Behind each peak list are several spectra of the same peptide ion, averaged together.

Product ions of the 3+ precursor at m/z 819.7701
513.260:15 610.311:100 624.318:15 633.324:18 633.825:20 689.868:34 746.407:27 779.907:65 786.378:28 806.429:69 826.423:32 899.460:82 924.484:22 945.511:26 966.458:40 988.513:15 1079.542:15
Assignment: ERPAAFNIPPTALLC[+57.0215]PVPPPDGK
Conf.: 90%
Runners-up: none
Calculated mass: 2456.2886 Da
Order not fixed by the main ion series: E1-N7, P9-A12, P16-V17, P19-K23
Peak annotations:
513.26 → y5
610.31 → y6
806.43 → y8
966.46 → y9
1079.54 → y10
779.91 → y15^2
786.38 → b7
899.46 → b8
633.32 → b12^2
689.87 → b13^2
746.41 → b14^2
826.42 → b15^2
924.48 → b17^2
624.32 → b12-H2O^2
633.83 → b12^2 M+1

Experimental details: This sample is of Zea mays origin. The experiment used CID for fragmentation.